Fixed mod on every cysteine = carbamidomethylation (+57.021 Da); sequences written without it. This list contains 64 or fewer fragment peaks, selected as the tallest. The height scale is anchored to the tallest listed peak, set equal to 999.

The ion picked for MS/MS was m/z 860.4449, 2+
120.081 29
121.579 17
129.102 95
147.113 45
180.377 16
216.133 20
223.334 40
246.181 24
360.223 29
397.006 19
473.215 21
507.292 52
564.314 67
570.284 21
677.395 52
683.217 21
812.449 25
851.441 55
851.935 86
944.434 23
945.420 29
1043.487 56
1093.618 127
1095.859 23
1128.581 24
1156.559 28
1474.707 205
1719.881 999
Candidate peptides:
#1 ESDRYHGVVLGFNVK - 99%
Calculated monoisotopic mass: 1718.8740 Da
Backbone bonds with an ion: 6 of 14
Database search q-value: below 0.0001
Neutral mass: 1718.875 Da
Order not fixed by the main ion series: E1-V9
Assigned peaks:
  120.081 F immonium
  129.102 y(1)-H2O
  147.113 y(1)
  246.181 y(2)
  360.223 y(3)
  507.292 y(4)
  564.314 y(5)
  677.395 y(6)
  851.441 precursor-H2O 2+
  851.935 precursor-NH3 2+
  1043.487 b(9)
  1474.707 b(13)
  1719.881 precursor

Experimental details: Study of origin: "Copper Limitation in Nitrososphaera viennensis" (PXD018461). The sample originates from Nitrososphaera viennensis EN76. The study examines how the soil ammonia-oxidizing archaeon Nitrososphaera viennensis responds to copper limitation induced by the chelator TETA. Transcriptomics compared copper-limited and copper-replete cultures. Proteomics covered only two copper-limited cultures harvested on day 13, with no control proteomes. Sample conditions: strain: EN76; material: cells; treatment: copper limitation (TETA chelator); time: 13 days; extract: TRIzol protein extract. Digestion: trypsin. Acquisition was done on Q Exactive Plus. Multiply charged fragments may be listed at their singly charged m/z, since the data were charge-deconvoluted.